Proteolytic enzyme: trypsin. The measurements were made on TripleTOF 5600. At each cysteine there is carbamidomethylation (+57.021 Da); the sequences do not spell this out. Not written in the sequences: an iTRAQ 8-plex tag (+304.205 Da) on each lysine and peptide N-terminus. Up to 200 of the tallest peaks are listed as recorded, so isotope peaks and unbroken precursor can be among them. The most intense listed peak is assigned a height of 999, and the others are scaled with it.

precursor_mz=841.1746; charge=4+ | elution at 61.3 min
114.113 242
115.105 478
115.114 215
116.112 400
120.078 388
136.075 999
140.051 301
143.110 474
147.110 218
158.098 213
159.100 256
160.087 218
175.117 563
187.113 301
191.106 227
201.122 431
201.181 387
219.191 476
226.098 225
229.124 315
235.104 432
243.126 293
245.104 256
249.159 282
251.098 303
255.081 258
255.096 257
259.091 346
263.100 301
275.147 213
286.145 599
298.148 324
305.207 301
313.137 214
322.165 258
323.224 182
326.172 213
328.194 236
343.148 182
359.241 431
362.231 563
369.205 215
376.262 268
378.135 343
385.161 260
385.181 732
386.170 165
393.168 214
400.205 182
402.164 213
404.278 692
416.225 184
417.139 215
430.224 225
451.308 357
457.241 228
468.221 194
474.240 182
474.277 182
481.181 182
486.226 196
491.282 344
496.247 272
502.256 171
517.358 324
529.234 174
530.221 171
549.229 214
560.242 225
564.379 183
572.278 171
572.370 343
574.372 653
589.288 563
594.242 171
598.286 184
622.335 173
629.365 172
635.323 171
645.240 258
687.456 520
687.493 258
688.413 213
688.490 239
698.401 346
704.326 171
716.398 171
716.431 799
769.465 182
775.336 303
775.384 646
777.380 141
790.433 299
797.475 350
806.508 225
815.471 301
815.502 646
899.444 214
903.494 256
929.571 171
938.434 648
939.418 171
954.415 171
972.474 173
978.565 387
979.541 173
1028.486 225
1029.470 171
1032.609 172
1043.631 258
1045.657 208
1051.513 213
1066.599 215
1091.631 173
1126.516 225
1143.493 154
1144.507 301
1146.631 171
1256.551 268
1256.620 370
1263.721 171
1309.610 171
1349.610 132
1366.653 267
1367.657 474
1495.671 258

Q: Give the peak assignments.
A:
- reporter, 114.113
- reporter, 115.105
- reporter, 115.114
- reporter, 116.112
- imm. Y, 136.075
- y1, 175.117
- y4-NH3 2+, 229.124
- y5-H2O 2+, 286.145
- y3, 359.241
- b1, 362.231
- internal WDD, 417.139
- y4-NH3, 457.241
- internal WDDL, 530.221
- y5-NH3, 572.278
- b3, 572.370
- y5, 589.288
- b5-H2O, 698.401
- b5, 716.431
- y6, 775.384
- b6-H2O, 797.475
- b6, 815.502
- y7, 938.434
- b7, 978.565
- y8, 1051.513
- b8, 1091.631
- y11, 1309.610
- y12-NH3, 1349.610
- y12, 1366.653
- y13, 1495.671

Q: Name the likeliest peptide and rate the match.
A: GPLGSVYLDGIDFDIEGGSNLYWDDLAR (confident, 99%)

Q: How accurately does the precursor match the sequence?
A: The calculated m/z is 841.1687, so the error is +7.0 ppm.

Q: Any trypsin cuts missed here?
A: No missed sites.